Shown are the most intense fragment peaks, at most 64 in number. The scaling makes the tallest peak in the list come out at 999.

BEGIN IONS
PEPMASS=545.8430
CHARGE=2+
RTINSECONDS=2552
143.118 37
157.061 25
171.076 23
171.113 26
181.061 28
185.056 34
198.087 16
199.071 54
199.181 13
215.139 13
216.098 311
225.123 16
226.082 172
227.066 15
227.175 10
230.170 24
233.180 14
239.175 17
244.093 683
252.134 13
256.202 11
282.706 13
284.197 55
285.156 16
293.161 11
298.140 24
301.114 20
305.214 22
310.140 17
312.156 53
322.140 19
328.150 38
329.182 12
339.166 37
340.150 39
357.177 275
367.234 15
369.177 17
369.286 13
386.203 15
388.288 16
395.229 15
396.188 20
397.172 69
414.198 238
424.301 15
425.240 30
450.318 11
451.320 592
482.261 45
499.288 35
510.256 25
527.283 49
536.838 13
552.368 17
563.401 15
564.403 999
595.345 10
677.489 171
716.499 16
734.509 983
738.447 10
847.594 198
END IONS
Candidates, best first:
  NEIGILK[TMTpro] (confident)
Monoisotopic mass: 1089.6718 Da | Mass error: -0.4 ppm | Backbone bonds with an ion: 5 of 6 | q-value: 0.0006 | From protein: CaM kinase-like vesicle-associated protein (Camkv, Q3UHL1) | Protein positions: 69-75 | Precursor neutral mass: 1089.671 Da
Matched peaks:
143.118 → int IG-CO
171.113 → int IG
199.181 → int IL-CO
216.098 → a2
226.082 → b2-H2O
227.066 → b2-NH3
227.175 → int IL
244.093 → b2
284.197 → int IGI
305.214 → intact tag
329.182 → a3
339.166 → b3-H2O
340.150 → b3-NH3
357.177 → b3
386.203 → a4
396.188 → b4-H2O
397.172 → b4-NH3
414.198 → b4
424.301 → y5++
451.320 → y1
499.288 → a5
510.256 → b5-NH3
527.283 → b5
536.838 → precursor-H2O++
564.403 → y2
677.489 → y3
716.499 → y4-H2O
734.509 → y4
847.594 → y5

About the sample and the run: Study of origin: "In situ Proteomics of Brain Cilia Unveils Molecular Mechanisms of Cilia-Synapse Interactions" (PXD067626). Species sampled: Mus musculus. Sample details: extract: streptavidin-enriched biotinylated proteins; fraction: fraction 4. The proteins were cleaved with trypsin. Dissociation method: HCD.